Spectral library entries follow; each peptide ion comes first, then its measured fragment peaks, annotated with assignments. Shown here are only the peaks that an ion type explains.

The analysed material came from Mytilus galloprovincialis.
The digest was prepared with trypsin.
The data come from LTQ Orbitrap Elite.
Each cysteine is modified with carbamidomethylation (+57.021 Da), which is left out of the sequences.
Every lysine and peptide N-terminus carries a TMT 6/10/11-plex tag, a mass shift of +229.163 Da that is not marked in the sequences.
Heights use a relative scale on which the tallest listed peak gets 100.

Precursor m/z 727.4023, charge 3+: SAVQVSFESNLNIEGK
230.17 (81) (tag ion)
317.20 (11) (b1)
376.28 (18) (y1)
388.24 (25) (b2)
433.30 (32) (y2)
487.31 (58) (b3)
562.34 (48) (y3)
615.37 (100) (b4)
675.42 (23) (y4)
714.43 (33) (b5)
783.46 (27) (b6-H2O)
801.47 (35) (b6)
How sure: very high